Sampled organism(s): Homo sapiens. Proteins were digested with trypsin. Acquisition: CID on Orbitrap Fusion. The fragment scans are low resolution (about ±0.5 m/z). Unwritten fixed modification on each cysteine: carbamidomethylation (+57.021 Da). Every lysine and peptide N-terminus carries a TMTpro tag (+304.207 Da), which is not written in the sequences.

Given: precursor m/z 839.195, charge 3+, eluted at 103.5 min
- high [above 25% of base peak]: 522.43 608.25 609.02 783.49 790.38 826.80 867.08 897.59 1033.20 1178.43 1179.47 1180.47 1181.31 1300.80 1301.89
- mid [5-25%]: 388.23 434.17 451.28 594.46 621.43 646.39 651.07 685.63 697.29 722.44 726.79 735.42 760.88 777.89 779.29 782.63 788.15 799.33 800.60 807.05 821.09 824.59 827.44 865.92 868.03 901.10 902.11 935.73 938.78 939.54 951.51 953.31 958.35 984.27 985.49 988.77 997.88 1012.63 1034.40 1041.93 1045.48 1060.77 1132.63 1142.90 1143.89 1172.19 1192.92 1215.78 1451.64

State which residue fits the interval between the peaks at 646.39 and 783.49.
Peak-to-peak difference 137.10; matches histidine (H), residue mass 137.06.

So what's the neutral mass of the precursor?
M = (m/z − 1.00728) × 3 = 2514.563 Da.

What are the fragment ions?
451.28 = y1 +K; 522.43 = y2 +A; 621.43 = y3 +V; 722.44 = y4 +T; 1300.80 = y10; 651.07 = y10²⁺; 867.08 = y11²⁺ +K; 935.73 = y12²⁺ +H; 1041.93 = y14²⁺ +IV; 434.17 = b1 +E; 646.39 = b3 +IV; 783.49 = b4 +H; 1215.78 = b5 +K; 608.25 = b5²⁺; 685.63 = b7²⁺ +PG; 790.38 = b9²⁺ +PI; 897.59 = b11²⁺ +TL; 997.88 = b13²⁺ +TV; 988.77 = b13-H2O²⁺; 1301.89 = y10 iso1

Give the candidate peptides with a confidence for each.
EIVHKPGPITLTVAK
Confidence: 99%

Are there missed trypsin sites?
Zero missed sites.

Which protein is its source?
Segment polarity protein dishevelled homolog DVL-3 (DVL3, Q92997), residues 321 to 335.

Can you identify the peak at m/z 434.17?
m/z 434.17 is assigned as b1, that is, the first residue (E), charge 1+.

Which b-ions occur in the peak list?
b1, b3, b4, b5, b7, b9, b11 and b13.